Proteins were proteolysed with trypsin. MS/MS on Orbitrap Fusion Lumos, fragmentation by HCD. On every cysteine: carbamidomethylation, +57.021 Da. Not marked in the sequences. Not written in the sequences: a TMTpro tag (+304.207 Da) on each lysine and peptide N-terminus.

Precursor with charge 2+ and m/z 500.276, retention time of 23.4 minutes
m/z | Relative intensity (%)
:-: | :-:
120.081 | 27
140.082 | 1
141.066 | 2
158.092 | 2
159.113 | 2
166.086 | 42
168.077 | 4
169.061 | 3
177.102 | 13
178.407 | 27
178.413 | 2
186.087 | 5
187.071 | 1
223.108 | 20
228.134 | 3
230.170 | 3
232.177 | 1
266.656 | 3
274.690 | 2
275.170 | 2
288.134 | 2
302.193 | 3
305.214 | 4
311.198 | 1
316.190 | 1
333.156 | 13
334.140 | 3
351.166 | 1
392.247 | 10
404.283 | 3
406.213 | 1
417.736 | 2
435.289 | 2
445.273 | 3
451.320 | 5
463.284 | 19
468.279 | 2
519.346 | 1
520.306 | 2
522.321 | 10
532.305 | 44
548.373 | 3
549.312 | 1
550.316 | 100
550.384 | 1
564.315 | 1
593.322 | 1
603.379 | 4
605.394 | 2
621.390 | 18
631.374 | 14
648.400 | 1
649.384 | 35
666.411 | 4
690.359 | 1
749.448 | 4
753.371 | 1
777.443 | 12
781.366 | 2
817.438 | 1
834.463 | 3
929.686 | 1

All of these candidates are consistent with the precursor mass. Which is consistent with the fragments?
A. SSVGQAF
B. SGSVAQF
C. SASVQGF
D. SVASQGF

Select C (SASVQGF).

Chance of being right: 99%
Ions assigned: b(3) (550.32), b(3)-H2O (532.31), y(1) (166.09), b(4) (649.38), F immonium (120.08), y(2) (223.11), b(2) (463.28), a(4) (621.39), b(4)-H2O (631.37), y(3)-H2O (333.16), b(5) (777.44), b(1) (392.25), a(3) (522.32), internal QG (186.09), a(5) (749.45), cleaved tag (305.21), b(6) (834.46), b(2)-H2O (445.27), internal VQ (228.13), y(3)-NH3 (334.14), a(2) (435.29), internal QG-CO (158.09), y(3) (351.17), b(6)-NH3 (817.44)